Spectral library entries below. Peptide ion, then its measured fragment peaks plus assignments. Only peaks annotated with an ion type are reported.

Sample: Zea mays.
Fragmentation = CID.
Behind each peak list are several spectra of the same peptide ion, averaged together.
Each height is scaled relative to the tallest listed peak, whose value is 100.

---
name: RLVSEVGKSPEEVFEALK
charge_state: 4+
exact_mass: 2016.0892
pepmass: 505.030
mz_values: [835.45, 741.42, 705.89, 696.87, 684.39, 667.35, 658.35, 656.35, 608.34, 607.34, 591.83, 585.33, 582.81, 557.34, 531.28, 470.27, 461.28, 460.27, 456.29, 455.21, 442.26, 438.28, 372.22, 369.26, 356.14, 348.15, 341.26, 331.23, 314.13, 284.17, 277.11, 273.15, 270.19, 260.19, 259.09, 249.12, 227.10, 201.08]
intensity_values: [16, 15, 13, 10, 14, 27, 10, 95, 27, 100, 67, 96, 15, 33, 11, 12, 9, 45, 37, 6, 14, 31, 14, 52, 24, 36, 31, 31, 18, 11, 27, 19, 17, 24, 8, 18, 17, 7]
ion: ["y7", "b7", "b13 2+", "b13-H2O 2+", "b6", "y12 2+", "y12-H2O 2+", "b12 2+", "y5 isotope", "y5", "b11 2+", "b5", "b11-H2O 2+", "a5", "y9 2+", "b9-NH3 2+", "y4 isotope", "y4", "b4", "PEEV internal", "y4-H2O", "b4-H2O", "VGKS internal", "b3", "PEE internal", "FEA internal", "a3", "y3", "SPE internal", "b5-H2O 2+", "FE internal", "GKS internal", "b2", "y2", "EE internal", "FE-CO internal", "PE internal", "EA internal"]
How sure: 0.99

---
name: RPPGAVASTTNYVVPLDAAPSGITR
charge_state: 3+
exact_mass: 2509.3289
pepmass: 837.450
mz_values: [1413.73, 1314.66, 1295.71, 1215.59, 1196.65, 1097.58, 1052.53, 1000.53, 940.98, 938.49, 905.97, 905.47, 887.44, 772.42, 755.89, 707.37, 701.38, 698.86, 698.36, 657.83, 649.36, 649.33, 648.83, 630.35, 608.30, 599.79, 598.83, 578.33, 549.29, 526.77, 517.76, 397.20, 326.16]
intensity_values: [14, 9, 3, 7, 15, 100, 13, 7, 8, 5, 7, 4, 21, 17, 5, 70, 17, 9, 5, 90, 5, 9, 5, 38, 71, 5, 24, 5, 86, 14, 7, 5, 5]
ion: ["b14", "b13", "y13", "b12", "y12", "y11", "b11", "y10", "b19 2+", "b10", "b18 2+ isotope", "b18 2+", "y9", "y8", "b15 2+", "b14 2+", "y7", "b14-NH3 2+", "b14-H2O 2+", "b13 2+", "b7", "b13-NH3 2+", "b13-H2O 2+", "y6", "b12 2+", "b12-NH3 2+", "y12 2+", "b6", "y11 2+", "b11 2+", "b11-H2O 2+", "PLDA internal", "PLD internal"]
How sure: 0.99

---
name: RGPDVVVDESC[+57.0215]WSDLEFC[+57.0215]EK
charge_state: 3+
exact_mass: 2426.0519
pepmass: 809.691
mz_values: [1214.52, 1213.51, 1054.51, 1027.43, 968.47, 967.47, 940.40, 922.89, 838.43, 825.37, 803.68, 801.83, 723.40, 712.29, 700.80, 687.78, 687.26, 625.33, 624.34, 607.25, 583.24, 525.27, 518.75, 436.18]
intensity_values: [94, 30, 39, 100, 34, 30, 88, 43, 28, 71, 46, 48, 68, 82, 42, 28, 58, 14, 67, 43, 92, 28, 21, 47]
ion: ["b11", "y9", "b10", "y8", "b9 isotope", "b9", "y7", "b16 2+", "b8", "y6", "p-H2O 3+", "b14 2+", "b7", "y5", "b12 2+", "y10 2+ isotope", "y10 2+", "b6 isotope", "b6", "y9 2+", "y4", "b5", "b10-H2O 2+", "y3"]
How sure: 0.99

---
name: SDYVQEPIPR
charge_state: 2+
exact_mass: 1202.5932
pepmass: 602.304
mz_values: [1001.53, 838.46, 739.40, 722.38, 722.29, 721.39, 611.34, 593.33, 593.25, 482.30, 465.19, 437.20, 366.12, 272.17]
intensity_values: [11, 34, 100, 13, 9, 6, 44, 7, 5, 48, 11, 5, 27, 8]
ion: ["y8", "y7", "y6", "y6-NH3", "b6", "y6-H2O", "y5", "y5-H2O", "b5", "y4", "b4", "a4", "b3", "y2"]
How sure: 0.99

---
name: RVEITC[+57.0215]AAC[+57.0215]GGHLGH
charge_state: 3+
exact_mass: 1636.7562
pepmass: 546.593
mz_values: [1039.41, 901.44, 879.38, 873.45, 830.41, 808.34, 802.41, 759.37, 737.30, 731.38, 656.79, 599.34, 581.33, 577.27, 520.26, 498.30, 463.24, 415.71, 412.13, 385.21, 371.18, 326.18]
intensity_values: [9, 42, 36, 19, 70, 66, 42, 77, 100, 21, 9, 73, 47, 75, 17, 48, 16, 10, 11, 38, 10, 13]
ion: ["y10", "b8", "y9", "a8", "b7", "y8", "a7", "b6", "y7", "a6", "b12 2+", "b5", "b5-H2O", "y6", "y5", "b4", "y4", "b7 2+", "C[+57.0215]GGH internal", "b3", "b6-H2O 2+", "y3"]
How sure: 0.99